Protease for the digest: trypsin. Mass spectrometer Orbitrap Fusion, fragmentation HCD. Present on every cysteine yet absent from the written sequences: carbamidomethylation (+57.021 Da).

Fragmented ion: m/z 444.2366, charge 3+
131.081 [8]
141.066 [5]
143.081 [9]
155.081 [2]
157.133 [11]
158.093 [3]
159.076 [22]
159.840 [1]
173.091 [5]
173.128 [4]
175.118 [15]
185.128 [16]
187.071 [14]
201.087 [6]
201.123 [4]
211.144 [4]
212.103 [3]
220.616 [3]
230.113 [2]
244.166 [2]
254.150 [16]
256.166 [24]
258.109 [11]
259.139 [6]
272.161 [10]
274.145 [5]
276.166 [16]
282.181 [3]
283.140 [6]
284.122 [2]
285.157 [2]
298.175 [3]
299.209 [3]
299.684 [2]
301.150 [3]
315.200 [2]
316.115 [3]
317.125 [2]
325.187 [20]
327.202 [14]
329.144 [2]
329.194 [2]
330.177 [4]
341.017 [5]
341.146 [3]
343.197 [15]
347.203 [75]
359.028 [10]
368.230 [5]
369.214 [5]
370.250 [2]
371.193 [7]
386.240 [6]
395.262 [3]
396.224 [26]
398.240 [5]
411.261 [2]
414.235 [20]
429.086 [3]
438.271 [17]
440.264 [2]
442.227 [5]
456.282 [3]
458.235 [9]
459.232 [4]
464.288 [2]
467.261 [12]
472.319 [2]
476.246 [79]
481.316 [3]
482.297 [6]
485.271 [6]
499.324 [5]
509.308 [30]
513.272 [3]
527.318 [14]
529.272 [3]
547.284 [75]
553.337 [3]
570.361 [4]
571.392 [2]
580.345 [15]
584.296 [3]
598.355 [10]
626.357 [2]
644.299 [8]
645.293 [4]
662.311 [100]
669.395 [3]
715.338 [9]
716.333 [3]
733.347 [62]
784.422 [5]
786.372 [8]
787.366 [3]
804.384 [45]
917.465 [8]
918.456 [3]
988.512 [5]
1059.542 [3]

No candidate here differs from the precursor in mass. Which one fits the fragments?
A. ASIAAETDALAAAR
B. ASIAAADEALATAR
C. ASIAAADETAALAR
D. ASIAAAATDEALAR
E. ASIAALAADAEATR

Result: E, ASIAALAADAEATR. Totals of matched b and y ions: 9 for A, 11 for B, 10 for C, 10 for D and 20 for E.

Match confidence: firm
Assignments: 662.311 (y6), 476.246 (y4), 347.203 (y3), 547.284 (y5), 733.347 (y7), 804.384 (y8), 509.308 (b6-H2O), 396.224 (b5-H2O), 256.166 (int. IAA), 159.076 (b2), 414.235 (b5), 325.187 (b4-H2O), 254.150 (b3-H2O), 185.128 (int. IA), 276.166 (y2), 175.118 (y1), 580.345 (b7-H2O), 343.197 (b4), 327.202 (int. AALA), 527.318 (b6), 187.071 (int. AD), 157.133 (int. IA-CO), 258.109 (int. AAD), 272.161 (b3), 598.355 (b7), 143.081 (int. AA), 458.235 (y4-H2O), 715.338 (y7-H2O), 786.372 (y8-H2O), 131.081 (a2), 644.299 (y6-H2O), 917.465 (y9), 371.193 (int. LAAD), 386.240 (a5), 259.139 (y2-NH3), 201.087 (int. AE), 499.324 (a6), 173.091 (int. AT), 784.422 (b9), 274.145 (y5++), 988.512 (y10), 141.066 (b2-H2O), 173.128 (int. SI-CO), 330.177 (y3-NH3), 201.123 (int. SI), 570.361 (a7), 529.272 (y5-H2O), 158.093 (y1-NH3), 1059.542 (y11), 316.115 (int. DAE), 669.395 (b8), 315.200 (a4), 329.144 (int. AADA), 244.166 (a3), 329.194 (y3-H2O), 155.081 (int. AT-H2O), 230.113 (y4-NH3++)